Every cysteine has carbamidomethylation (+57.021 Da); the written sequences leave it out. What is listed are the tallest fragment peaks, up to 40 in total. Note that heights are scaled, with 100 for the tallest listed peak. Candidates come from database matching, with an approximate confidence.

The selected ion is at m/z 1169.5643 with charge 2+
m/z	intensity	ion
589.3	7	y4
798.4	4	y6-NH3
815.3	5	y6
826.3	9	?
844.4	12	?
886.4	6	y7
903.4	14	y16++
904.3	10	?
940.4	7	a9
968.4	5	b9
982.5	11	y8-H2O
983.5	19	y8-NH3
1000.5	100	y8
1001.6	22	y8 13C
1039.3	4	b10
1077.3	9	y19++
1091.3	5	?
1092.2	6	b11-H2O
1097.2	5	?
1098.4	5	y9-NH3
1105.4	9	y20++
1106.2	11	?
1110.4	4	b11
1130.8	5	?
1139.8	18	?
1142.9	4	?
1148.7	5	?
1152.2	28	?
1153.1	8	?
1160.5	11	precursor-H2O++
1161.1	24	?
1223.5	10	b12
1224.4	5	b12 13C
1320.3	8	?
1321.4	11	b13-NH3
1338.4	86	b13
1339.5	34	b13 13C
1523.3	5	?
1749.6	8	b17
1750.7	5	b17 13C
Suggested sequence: KGFAEASNYAAIDNAPEERER
Certainty: 0.99
Precursor error: +6.6 ppm | Matched intensity: 72% | Bonds covered: 11 of 20 | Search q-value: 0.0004 | Protein's organism: Trichococcus patagoniensis | Residues whose order the peaks leave open: F3-E5, A6-Y9, P16-E17, E18-R21

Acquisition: The biological source of the sample is Trichococcus patagoniensis. Sample details: strain: DSM 18806T; material: cells; treatment: growth at 0 °C; extract: French press lysate, in-gel tryptic digest; fraction: gel slice b. The digest was prepared with trypsin. How were the spectra acquired? On LTQ Orbitrap, using CID. MS2 resolution: low (0.5 m/z tolerance).